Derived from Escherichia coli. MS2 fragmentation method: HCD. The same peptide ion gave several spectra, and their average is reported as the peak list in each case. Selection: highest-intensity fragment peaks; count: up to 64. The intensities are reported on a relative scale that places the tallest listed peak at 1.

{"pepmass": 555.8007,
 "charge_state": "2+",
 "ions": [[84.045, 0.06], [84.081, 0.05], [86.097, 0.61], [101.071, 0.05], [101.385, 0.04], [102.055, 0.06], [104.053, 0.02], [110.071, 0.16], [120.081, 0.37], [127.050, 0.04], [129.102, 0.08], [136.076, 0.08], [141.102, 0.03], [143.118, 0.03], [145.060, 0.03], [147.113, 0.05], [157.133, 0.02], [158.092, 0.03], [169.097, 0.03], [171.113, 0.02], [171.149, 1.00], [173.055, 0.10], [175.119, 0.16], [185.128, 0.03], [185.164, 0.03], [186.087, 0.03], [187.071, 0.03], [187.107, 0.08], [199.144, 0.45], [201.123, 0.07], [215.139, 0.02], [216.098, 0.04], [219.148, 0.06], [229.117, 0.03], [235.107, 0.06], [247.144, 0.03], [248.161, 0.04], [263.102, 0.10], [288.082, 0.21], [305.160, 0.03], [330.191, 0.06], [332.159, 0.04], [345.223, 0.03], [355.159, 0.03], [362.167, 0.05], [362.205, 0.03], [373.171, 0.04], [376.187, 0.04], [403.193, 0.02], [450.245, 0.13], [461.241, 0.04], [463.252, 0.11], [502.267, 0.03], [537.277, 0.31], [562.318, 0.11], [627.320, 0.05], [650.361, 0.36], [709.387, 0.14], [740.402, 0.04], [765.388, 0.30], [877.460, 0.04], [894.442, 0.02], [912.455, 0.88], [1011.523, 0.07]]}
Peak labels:
175.12,y1 +R
450.25,y4 +GAF
537.28,y5 +S
650.36,y6 +L
765.39,y7 +D
912.46,y8 +F
1011.52,y9 +V
199.14,b2 +VV
461.24,b4 +FD
158.09,y1-NH3
305.16,y2-NH3
894.44,y8-H2O
171.15,a2
127.05,int SG-H2O
145.06,int SG
201.12,int LS
216.10,int SGA
219.15,int VF-CO
229.12,int DL
235.11,int FD-CO
247.14,int VF
263.10,int FD
362.17,int VFD
373.17,int DLSG
376.19,int FDL
86.10,imm L/I
120.08,imm F
Leading candidate: VVFDLSGAFR (99%)
Explained intensity: 72%
Backbone bonds with an ion: 7 of 9
Organism: Escherichia coli